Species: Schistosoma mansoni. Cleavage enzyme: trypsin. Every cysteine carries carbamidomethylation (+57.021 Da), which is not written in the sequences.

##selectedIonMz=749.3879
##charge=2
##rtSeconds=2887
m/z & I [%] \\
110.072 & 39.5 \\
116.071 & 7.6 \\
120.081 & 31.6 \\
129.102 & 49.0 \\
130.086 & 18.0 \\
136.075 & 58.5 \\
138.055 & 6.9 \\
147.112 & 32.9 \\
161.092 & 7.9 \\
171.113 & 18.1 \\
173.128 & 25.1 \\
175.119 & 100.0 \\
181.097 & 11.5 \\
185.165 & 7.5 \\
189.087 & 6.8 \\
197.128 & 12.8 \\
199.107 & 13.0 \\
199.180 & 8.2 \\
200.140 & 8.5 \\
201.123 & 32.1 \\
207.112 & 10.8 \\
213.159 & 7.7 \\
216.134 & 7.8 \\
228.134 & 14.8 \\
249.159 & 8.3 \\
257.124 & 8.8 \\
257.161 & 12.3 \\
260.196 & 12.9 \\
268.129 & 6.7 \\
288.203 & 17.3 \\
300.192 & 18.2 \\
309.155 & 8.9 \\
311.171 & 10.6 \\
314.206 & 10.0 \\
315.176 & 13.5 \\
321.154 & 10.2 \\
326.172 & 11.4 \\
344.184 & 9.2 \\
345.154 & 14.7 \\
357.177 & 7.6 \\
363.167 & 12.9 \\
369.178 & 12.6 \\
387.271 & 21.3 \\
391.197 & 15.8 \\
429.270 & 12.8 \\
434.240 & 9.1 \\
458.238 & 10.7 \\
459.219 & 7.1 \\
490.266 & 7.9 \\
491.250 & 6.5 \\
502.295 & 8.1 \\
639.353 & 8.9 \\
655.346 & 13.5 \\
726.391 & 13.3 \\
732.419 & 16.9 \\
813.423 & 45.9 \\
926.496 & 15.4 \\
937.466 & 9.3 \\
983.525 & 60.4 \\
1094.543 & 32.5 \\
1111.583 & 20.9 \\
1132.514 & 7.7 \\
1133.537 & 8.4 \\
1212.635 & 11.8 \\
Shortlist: {"TSPTQGLSSHDLVR": "99%"}
Modified residues: none | Chemical formula: C62H104N20O23 | Theoretical neutral mass: 1496.7583 Da | Precursor error: +2.0 ppm | Matched intensity: 40% | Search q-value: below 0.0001 | From protein: Calcium-transporting ATPase (A0A5K4FAG2) | Position in protein: 35-48 | Protein's organism: Schistosoma mansoni | Measured neutral mass: 1496.761 Da
Peak assignments: H immonium = 110.07, a2 = 161.09, y1 = 175.12, b2 = 189.09, y2-17 = 257.16, b3-18 = 268.13, b4-18 = 369.18, y3 = 387.27, y4 = 502.30, y5 = 639.35, y12(2+) = 655.35, y6 = 726.39, y7 = 813.42, y8 = 926.50, y9 = 983.53, y10-17 = 1094.54, y10 = 1111.58, y11 = 1212.64